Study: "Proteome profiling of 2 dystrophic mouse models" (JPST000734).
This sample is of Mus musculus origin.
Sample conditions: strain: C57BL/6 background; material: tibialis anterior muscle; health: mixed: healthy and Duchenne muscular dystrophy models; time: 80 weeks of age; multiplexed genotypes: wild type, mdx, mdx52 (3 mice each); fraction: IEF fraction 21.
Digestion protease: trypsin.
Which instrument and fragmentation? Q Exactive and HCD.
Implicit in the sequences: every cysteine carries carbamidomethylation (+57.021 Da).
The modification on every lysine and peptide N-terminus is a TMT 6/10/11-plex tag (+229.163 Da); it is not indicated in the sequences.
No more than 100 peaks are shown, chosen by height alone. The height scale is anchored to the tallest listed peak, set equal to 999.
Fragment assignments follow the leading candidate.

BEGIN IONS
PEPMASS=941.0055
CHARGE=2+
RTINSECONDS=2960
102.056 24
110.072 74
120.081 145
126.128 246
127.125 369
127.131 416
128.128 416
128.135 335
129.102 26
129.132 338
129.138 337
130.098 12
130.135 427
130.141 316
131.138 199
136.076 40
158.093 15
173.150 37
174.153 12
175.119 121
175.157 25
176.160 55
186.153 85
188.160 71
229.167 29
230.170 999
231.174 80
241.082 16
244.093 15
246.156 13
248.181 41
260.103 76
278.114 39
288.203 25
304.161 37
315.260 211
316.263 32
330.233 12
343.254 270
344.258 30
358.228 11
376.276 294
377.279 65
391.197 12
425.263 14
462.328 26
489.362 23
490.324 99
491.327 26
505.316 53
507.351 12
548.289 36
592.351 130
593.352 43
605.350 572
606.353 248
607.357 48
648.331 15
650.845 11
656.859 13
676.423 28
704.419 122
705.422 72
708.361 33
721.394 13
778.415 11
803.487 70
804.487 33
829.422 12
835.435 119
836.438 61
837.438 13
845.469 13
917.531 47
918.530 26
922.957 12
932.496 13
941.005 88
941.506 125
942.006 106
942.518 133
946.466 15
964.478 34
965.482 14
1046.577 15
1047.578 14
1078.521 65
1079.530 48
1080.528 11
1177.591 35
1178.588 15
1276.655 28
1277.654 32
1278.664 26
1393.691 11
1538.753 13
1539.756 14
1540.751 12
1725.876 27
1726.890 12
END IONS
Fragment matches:
  376.276 y1
  505.316 y2
  592.351 y3
  721.394 y4
  778.415 y5
  835.435 y6
  964.478 y7
  1078.521 y8
  1177.591 y9
  1276.655 y10
  1538.753 y12
  343.254 b1
  490.324 b2
  605.350 b3
  704.419 b4
  803.487 b5
  917.531 b6
  1046.577 b7
  946.466 y7-H2O
  315.260 a1
  462.328 a2
  676.423 a4
  932.496 parent-NH3^2
  941.005 parent^2
  244.093 int. NE
  102.056 immonium E
  120.081 immonium F
  230.170 intact tag
  126.128 reporter
  127.125 reporter
  127.131 reporter
  128.128 reporter
  128.135 reporter
  129.132 reporter
  129.138 reporter
  130.135 reporter
  130.141 reporter
  131.138 reporter
  231.174 intact tag+i
  316.263 a1+i
  344.258 b1+i
  377.279 y1+i
  491.327 b2+i
  593.352 y3+i
  606.353 b3+i
  607.357 b3+2i
  705.422 b4+i
  804.487 b5+i
  836.438 y6+i
  837.438 y6+2i
  918.530 b6+i
  941.506 parent^2+i
  942.006 parent^2+2i
  965.482 y7+i
  1047.578 b7+i
  1079.530 y8+i
  1080.528 y8+2i
  1178.588 y9+i
  1277.654 y10+i
  1278.664 y10+2i
  1539.756 y12+i
  1540.751 y12+2i
First choice: IFDVVNEGGESEK, confident
Modified residues: only the fixed ones | Error: +1.7 ppm | Protein match: Ryanodine receptor 1 (Ryr1, E9PZQ0) | Protein positions: 4221-4233 | Organism: Mus musculus | Observed mass: 1879.996 Da | Residues whose order the peaks leave open: none